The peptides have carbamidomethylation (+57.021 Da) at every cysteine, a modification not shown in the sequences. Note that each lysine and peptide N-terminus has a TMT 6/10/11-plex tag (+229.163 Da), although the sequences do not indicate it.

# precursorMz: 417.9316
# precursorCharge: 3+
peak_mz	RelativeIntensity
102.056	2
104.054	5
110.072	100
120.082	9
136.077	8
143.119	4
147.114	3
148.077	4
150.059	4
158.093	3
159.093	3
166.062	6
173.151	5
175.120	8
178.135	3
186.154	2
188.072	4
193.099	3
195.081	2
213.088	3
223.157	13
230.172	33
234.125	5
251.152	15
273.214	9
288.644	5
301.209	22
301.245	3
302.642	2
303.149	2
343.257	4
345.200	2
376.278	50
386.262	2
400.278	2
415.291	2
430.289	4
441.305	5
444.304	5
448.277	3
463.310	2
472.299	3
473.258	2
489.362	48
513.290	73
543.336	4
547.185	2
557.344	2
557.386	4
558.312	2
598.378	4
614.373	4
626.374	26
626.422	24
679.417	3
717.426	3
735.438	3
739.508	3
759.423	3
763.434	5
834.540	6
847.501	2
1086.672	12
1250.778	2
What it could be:
  APDLHIK | 0.98
Modified residues: only the fixed ones; Molecular formula: C52[13C]8H100N12[15N]2O14; Mass error: -1.8 ppm; Explained intensity: 71%; Cleavages seen: 5 of 6; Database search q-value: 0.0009; Protein: LysR family transcriptional regulator (phcA, Q0K702); Organism: Cupriavidus necator; Measured neutral mass: 1250.773 Da; Termini: one end was not made by the enzyme; Order not shown by the fragments: P2-D3
Fragment annotation:
ion	m/z
imm(H)	110.072
PD internal	213.088
LH-CO internal	223.157
tag ion	230.172
LH internal	251.152
a1	273.214
b1	301.209
y1	376.278
y2	489.362
b3	513.290
a4	598.378
b4	626.374
y3	626.422
a5	735.438
y4	739.508
b5	763.434

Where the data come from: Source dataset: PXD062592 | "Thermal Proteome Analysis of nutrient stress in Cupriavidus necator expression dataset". Organism of origin: Cupriavidus necator H16. Sample details: strain: H16; material: cells. Digested with trypsin. Which instrument? Q Exactive. Fragment peaks have been charge-reduced to 1+ wherever their charge could be determined.